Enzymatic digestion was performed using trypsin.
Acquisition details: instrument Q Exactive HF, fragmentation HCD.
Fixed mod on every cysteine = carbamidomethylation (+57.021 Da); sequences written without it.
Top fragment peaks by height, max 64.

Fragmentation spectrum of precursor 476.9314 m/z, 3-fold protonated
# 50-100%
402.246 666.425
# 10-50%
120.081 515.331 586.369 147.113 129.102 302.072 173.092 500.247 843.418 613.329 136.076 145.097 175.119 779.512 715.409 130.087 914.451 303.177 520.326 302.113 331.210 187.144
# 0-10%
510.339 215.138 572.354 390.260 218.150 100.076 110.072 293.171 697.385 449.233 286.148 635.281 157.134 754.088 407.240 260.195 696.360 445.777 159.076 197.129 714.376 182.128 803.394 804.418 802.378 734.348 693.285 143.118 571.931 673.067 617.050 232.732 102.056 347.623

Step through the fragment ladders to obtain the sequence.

With a charge of 3+, the precursor at m/z 476.9314 amounts to 1427.772 Da as a neutral molecule.

y series read C-terminus first; origin at water plus a proton (19.018):
y1 175.119: +156.101 = R
y2 303.177: +128.058 = Q
y3 402.246: +99.069 = V
y4 515.331: +113.085 = L/I
y5 586.369: +71.038 = A
y6 715.409: +129.040 = E
Interval from the last y ion to the full peptide (MH+): 713.37 = a gap of unknown composition

b ladder, read from the N-terminal end, beginning with a proton (1.007):
b(n) 500.247: +499.240 = a gap of unknown composition
b(n) 613.329: +113.082 = L/I
b(n) 714.376: +101.047 = T
b(n) 843.418: +129.042 = E
b(n) 914.451: +71.033 = A

Reading, N- to C-terminus: {499.240}LTEALVQR (unresolved stretches are given as masses). I and L are not distinguished.

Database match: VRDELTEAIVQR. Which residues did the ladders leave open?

499.240 Da is VRDE, whose residues add up to 499.239.
The whole peptide comes to 1427.773 Da, against 1427.772 measured.

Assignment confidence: 99%
Peak assignments:
102.056 → imm E
120.081 → b2-NH3++
175.119 → y1+
187.144 → int. LT-CO
197.129 → int. LT-H2O
215.138 → int. LT
286.148 → y2-NH3+
303.177 → y2+
402.246 → y3+
500.247 → b4+
515.331 → y4+
586.369 → y5+
613.329 → b5+
696.360 → b6-H2O+
714.376 → b6+
715.409 → y6+
843.418 → b7+
914.451 → b8+